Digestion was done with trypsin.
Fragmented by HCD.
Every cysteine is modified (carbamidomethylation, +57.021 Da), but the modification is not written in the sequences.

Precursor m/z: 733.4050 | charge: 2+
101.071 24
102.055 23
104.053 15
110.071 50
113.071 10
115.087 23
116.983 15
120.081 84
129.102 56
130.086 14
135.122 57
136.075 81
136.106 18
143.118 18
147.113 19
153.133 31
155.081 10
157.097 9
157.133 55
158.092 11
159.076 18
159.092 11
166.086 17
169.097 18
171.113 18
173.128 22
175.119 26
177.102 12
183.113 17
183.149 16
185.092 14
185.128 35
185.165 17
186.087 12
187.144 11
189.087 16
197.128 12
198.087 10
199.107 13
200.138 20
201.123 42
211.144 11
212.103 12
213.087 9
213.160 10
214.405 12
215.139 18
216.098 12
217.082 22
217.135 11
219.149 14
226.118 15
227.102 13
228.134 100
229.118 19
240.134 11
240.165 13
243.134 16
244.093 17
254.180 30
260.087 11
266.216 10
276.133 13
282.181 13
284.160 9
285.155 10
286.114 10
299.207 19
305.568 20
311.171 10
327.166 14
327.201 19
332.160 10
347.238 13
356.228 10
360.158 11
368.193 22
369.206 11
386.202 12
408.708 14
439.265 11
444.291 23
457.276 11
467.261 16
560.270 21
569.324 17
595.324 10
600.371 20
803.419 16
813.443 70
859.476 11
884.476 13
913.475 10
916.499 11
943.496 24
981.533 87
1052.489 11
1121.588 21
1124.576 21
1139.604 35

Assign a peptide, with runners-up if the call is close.
  GGLVGTPAPFSIDTK(+6.02) (confidence 99%)

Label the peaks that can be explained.
* 120.081 = immonium F
* 135.122 = y1-18
* 136.106 = y1-17
* 153.133 = y1
* 200.138 = a3
* 228.134 = b3
* 254.180 = y2
* 299.207 = a4
* 327.166 = int. GTPA
* 327.201 = b4
* 332.160 = int. PFS
* 369.206 = y3
* 467.261 = b6-18
* 560.270 = int. PFSID
* 569.324 = y5
* 813.443 = y7
* 884.476 = y8
* 981.533 = y9
* 1121.588 = y11-18
* 1139.604 = y11

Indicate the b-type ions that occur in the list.
b3 and b4.

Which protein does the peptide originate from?
Filamin-C (Flnc, Q8VHX6), residues 1075 to 1089.

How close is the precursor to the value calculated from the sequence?
Taking 733.4033 as the calculated m/z, the error equals +2.4 ppm.

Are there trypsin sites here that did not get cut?
No site was missed.